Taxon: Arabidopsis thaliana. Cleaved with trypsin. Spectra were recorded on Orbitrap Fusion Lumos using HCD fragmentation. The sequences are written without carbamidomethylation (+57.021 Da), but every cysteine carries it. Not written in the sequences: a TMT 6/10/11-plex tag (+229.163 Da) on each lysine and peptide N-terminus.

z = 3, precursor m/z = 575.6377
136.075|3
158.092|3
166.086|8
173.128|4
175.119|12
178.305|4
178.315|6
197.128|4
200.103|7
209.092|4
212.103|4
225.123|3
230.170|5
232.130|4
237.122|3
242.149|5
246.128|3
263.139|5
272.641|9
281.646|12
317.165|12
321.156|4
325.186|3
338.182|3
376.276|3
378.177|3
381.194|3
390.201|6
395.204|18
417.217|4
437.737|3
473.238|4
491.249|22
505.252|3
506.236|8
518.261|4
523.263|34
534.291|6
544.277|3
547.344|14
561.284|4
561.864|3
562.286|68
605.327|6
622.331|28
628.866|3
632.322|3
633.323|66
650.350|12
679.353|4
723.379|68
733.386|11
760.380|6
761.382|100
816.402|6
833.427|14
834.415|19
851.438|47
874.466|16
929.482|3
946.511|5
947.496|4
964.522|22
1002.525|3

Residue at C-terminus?
R = arginine.

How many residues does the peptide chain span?
Peptide length = 13 residues.

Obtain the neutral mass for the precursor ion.
1723.891 Da, where the mass equals 3 times (m/z − 1.00728).

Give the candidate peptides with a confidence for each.
#1 CTAAQLQTVQGYR	very high, 99%

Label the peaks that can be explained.
136.08 is imm(Y), 158.09 is y1-17, 175.12 is y1, 200.10 is int(AQ), 230.17 is cleaved tag, 242.15 is int(QL), 321.16 is y2-17, 338.18 is y2, 378.18 is y3-17, 390.20 is b1, 395.20 is y3, 417.22 is y7-18^2, 473.24 is b2-18, 491.25 is b2, 505.25 is y4-18, 506.24 is y4-17, 523.26 is y4, 534.29 is a3, 544.28 is b3-18, 562.29 is b3, 605.33 is a4, 622.33 is y5, 633.32 is b4, 723.38 is y6, 733.39 is a5, 761.38 is b5, 833.43 is y7-18, 834.42 is y7-17, 851.44 is y7, 874.47 is b6, 946.51 is y8-18, 947.50 is y8-17, 964.52 is y8, 1002.53 is b7

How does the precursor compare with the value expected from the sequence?
A theoretical m/z of 575.6366 puts the error at +2.0 ppm.

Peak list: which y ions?
y1, y2, y3, y4, y5, y6, y7 and y8.

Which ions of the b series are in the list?
b1, b2, b3, b4, b5, b6 and b7.